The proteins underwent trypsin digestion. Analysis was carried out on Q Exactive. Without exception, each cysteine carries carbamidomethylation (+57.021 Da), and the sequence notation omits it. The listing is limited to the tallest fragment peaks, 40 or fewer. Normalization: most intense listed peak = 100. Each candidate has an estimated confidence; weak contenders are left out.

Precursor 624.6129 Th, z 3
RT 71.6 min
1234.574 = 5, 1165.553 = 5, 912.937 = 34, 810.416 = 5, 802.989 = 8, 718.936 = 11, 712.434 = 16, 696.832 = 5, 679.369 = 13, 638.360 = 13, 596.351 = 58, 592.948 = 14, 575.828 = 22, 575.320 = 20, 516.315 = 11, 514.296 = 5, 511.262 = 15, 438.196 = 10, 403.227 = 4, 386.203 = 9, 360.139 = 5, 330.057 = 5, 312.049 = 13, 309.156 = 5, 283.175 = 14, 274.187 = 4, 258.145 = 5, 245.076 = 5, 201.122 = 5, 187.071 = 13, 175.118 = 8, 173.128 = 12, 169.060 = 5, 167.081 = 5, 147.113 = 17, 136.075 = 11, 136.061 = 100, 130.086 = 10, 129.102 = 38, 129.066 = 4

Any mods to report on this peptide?
Yes, modified as follows: phosphorylation on S7.

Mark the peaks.
147.113 is y1 +K, 403.227 is y3 +QQ, 516.315 is y4 +I, 679.369 is y5 +Y, 810.416 is y6 +M, 1165.553 is y9 +PEE, 187.071 is b2 +EG, 129.102 is y1-H2O, 130.086 is y1-NH3, 258.145 is y2-NH3, 386.203 is y3-NH3, 1234.574 is y10-H3PO4, 169.060 is b2-H2O, 283.175 is internal PGK, 136.075 is immonium Y

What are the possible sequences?
EGAPGKS(+79.97)PEEMYIQQK, very high

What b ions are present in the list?
b2.